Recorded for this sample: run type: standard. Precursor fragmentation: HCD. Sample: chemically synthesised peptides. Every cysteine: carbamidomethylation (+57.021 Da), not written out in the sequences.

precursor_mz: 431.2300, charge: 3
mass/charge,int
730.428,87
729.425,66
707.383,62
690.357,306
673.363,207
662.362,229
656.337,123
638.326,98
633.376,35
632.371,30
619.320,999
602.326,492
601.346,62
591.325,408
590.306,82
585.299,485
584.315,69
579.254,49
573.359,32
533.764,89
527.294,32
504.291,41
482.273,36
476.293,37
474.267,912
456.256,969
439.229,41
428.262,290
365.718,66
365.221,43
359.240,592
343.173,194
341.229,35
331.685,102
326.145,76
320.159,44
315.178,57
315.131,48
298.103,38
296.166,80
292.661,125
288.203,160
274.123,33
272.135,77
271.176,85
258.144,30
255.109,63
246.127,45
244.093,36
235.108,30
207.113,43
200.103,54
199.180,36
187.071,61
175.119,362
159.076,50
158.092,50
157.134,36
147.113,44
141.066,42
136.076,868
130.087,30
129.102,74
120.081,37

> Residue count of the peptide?
Its length is 11 residues.

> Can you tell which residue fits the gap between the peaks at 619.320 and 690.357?
Gap: 71.037 | Match: alanine (A) | Residue mass: 71.037

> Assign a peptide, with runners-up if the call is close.
DRALYAQDALR (0.99)

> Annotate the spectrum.
619.320,b5
456.256,b4
474.267,y4
136.076,imm(Y)
359.240,y3
602.326,y5
585.299,y5-NH3
591.325,a5
175.119,y1
690.357,b6
428.262,a4
662.362,a6
673.363,y6
343.173,b3
288.203,y2
292.661,y5-H2O++
656.337,y6-NH3
271.176,y2-NH3
272.135,b2
326.145,b3-NH3
584.315,y5-H2O
255.109,b2-NH3
187.071,internal-DA
315.178,a3
200.103,internal-AQ
159.076,internal-DA-CO
158.092,y1-NH3
315.131,internal-AQD
207.113,internal-YA-CO
439.229,b4-NH3
504.291,internal-RALY
244.093,internal-QD
341.229,y3-H2O
235.108,internal-YA